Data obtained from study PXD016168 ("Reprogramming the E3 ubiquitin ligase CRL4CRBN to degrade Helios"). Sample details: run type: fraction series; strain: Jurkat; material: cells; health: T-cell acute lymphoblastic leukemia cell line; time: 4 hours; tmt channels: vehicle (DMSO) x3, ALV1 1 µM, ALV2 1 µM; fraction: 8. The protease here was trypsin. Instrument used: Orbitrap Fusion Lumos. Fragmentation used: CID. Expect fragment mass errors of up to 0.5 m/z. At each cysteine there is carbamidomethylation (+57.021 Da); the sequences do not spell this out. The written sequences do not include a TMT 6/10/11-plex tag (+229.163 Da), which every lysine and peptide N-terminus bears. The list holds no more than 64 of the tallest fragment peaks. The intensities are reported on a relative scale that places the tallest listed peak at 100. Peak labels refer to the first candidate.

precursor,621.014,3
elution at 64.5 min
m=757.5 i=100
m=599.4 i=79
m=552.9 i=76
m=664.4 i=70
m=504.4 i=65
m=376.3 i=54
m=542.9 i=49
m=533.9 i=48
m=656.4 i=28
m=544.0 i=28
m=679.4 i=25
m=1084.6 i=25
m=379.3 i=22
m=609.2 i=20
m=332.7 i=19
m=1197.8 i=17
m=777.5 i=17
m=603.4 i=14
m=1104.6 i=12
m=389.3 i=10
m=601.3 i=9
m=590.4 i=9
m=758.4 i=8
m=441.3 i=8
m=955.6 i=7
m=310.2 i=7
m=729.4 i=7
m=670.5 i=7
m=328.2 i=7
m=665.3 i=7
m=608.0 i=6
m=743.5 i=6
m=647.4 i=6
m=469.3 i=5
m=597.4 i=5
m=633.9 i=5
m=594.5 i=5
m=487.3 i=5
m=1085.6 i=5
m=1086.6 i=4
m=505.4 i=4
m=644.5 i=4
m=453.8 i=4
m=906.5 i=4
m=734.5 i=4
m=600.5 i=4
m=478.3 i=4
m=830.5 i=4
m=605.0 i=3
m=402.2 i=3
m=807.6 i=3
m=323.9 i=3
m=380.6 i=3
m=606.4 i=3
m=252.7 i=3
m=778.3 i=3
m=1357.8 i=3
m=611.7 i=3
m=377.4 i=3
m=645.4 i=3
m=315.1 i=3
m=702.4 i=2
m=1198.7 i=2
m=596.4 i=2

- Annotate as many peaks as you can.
  376.3: y1 +K | 504.4: y2 +Q | 252.7: y2++ | 664.4: y3 +C | 332.7: y3++ | 777.5: y4 +L | 389.3: y4++ | 906.5: y5 +E | 453.8: y5++ | 1104.6: y7 +PT | 552.9: y7++ | 603.4: y8++ +T | 656.4: b4 | 757.5: b5 +T | 379.3: b5++ | 955.6: b7 +PT | 478.3: b7++ | 1084.6: b8 +E | 542.9: b8++ | 1197.8: b9 +L | 599.4: b9++ | 1357.8: b10 +C | 679.4: b10++ | 647.4: y3-NH3 | 469.3: b7-H2O++ | 533.9: b8-H2O++ | 590.4: b9-H2O++ | 734.5: b11-H2O++ | 377.4: y1 isotope | 505.4: y2 isotope | 665.3: y3 isotope | 758.4: b5 isotope | 778.3: y4 isotope | 1085.6: b8 isotope | 1198.7: b9 isotope

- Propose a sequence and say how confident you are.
  QGQITPTELCQK (99%)

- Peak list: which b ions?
  b4, b5, b7, b8, b9 and b10.

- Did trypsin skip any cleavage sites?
  Zero.

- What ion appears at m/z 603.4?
  m/z 603.4 is y8++: the last 8 residues (TPTELCQK), charge 2+.